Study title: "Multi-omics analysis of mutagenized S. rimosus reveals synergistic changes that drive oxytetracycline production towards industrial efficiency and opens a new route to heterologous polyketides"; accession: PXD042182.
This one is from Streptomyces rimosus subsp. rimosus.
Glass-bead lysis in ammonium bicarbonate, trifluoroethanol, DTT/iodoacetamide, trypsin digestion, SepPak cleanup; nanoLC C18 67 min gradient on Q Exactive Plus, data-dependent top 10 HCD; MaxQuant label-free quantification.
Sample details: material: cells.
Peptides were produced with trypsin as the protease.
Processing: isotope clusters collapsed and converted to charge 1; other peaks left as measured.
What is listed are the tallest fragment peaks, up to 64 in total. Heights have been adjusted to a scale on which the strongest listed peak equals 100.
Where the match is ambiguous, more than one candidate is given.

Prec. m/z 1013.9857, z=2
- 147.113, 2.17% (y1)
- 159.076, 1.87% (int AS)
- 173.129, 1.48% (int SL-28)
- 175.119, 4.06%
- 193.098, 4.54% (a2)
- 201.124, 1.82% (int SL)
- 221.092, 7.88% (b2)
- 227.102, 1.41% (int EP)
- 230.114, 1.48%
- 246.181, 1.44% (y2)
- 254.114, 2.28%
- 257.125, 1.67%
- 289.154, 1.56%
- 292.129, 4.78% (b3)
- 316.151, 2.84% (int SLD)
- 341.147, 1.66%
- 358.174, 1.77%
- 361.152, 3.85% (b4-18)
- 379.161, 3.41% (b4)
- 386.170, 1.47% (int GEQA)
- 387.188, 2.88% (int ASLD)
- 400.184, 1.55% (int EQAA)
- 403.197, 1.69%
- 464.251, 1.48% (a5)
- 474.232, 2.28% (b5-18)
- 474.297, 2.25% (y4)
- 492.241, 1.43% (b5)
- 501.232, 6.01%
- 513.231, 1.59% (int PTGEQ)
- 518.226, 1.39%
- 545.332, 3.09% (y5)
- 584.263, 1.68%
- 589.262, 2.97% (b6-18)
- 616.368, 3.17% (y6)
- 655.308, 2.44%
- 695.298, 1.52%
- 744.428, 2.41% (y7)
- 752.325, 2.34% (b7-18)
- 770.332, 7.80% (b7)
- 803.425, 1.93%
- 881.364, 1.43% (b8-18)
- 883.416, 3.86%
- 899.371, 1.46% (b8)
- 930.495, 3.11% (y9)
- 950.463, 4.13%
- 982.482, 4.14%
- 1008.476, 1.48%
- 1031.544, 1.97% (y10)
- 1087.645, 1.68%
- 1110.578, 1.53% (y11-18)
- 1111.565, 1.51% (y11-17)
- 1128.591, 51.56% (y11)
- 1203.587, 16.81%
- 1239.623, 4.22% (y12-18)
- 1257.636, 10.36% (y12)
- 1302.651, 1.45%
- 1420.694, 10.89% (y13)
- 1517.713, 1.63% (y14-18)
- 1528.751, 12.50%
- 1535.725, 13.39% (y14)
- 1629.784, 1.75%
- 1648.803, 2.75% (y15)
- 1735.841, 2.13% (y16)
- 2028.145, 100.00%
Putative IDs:
1) GYASLDYEPTGEQAADLVK | high
Mods: none
Backbone bonds with an ion: 15 of 18
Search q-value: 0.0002
Source protein: Elongation factor 4 (lepA, A0ABY3Z7Y4)
Protein positions: 482-500
Organism: Streptomyces rimosus
Measured neutral mass: 2025.957 Da
Order not shown by the fragments: G1-Y2, G11-E12, D16-L17